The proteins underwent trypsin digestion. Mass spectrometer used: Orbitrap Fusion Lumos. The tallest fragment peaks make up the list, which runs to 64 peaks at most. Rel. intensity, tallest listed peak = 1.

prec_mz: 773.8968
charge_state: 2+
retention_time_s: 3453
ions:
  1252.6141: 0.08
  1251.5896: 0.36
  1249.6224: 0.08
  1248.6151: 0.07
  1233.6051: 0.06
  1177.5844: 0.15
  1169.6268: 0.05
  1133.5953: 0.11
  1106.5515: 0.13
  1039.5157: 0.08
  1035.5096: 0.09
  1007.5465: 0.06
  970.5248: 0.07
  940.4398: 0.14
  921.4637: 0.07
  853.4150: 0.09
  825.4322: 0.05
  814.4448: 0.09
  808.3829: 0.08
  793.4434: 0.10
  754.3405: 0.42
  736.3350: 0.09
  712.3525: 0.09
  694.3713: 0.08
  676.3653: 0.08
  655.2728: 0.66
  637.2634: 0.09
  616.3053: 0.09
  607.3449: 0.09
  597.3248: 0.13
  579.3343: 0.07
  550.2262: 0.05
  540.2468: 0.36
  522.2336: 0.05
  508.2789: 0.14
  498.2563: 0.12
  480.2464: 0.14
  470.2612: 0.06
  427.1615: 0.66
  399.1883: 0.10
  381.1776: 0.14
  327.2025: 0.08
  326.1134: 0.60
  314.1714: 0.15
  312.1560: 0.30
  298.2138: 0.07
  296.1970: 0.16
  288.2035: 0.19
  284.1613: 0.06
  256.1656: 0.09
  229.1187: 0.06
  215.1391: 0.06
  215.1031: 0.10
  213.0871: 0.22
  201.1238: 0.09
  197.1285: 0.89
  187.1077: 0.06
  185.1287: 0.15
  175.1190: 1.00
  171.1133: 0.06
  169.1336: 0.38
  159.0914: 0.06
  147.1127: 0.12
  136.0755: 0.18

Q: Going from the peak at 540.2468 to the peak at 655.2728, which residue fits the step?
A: It works out to 115.0260, which fits aspartate (D) (residue mass 115.0269).

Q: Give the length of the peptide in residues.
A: A total of 14 residues.

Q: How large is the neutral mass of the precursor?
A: Evaluating 2 × (m/z − 1.00728) gives 1545.779 Da.

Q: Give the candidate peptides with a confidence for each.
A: VPVPDVSVVDLTC(triox)R
Probability correct: 0.90

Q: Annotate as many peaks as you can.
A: [(175.1190, "y1"), (326.1134, "y2"), (427.1615, "y3"), (540.2468, "y4"), (655.2728, "y5"), (754.3405, "y6"), (853.4150, "y7"), (940.4398, "y8"), (1039.5157, "y9"), (1251.5896, "y11"), (197.1285, "b2"), (296.1970, "b3"), (508.2789, "b5"), (607.3449, "b6"), (694.3713, "b7"), (793.4434, "b8"), (1007.5465, "b10"), (522.2336, "y4-18"), (637.2634, "y5-18"), (736.3350, "y6-18"), (676.3653, "b7-18"), (169.1336, "a2"), (187.1077, "internal VS"), (201.1238, "internal DL-28"), (213.0871, "internal PD"), (215.1031, "internal DV"), (215.1391, "internal LT"), (229.1187, "internal DL"), (312.1560, "internal VPD"), (314.1714, "internal VVD"), (399.1883, "internal PDVS"), (498.2563, "internal PDVSV"), (597.3248, "internal PDVSVV")]